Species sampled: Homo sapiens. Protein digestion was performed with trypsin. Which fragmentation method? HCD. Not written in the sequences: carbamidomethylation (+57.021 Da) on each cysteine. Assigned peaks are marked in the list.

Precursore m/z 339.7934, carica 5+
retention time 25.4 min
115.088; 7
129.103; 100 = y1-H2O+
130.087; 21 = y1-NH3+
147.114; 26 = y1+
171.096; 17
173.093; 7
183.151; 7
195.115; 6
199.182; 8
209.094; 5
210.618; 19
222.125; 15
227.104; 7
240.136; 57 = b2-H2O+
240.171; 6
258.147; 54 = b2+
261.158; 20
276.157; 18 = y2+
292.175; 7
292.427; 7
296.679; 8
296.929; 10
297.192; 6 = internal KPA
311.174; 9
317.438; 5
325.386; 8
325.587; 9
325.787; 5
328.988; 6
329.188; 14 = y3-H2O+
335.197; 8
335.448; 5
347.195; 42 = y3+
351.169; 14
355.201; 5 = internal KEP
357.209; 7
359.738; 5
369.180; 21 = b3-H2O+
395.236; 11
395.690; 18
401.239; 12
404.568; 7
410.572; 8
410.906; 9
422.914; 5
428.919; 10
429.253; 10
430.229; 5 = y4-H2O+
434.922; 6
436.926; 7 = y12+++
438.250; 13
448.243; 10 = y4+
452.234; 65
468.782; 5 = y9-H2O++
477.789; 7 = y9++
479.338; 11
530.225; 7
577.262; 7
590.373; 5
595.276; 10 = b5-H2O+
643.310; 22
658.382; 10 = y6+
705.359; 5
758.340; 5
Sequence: EKEPEKPAKPLTAEK (99%)
Monoisotopic mass: 1693.9251 Da
Mass error: +3.3 ppm
Intensity explained: 47%
Bonds covered: 8 of 14
Species: Homo sapiens
Order not shown by the fragments: E1-K2, P4-K6, P7-K9, P10-L11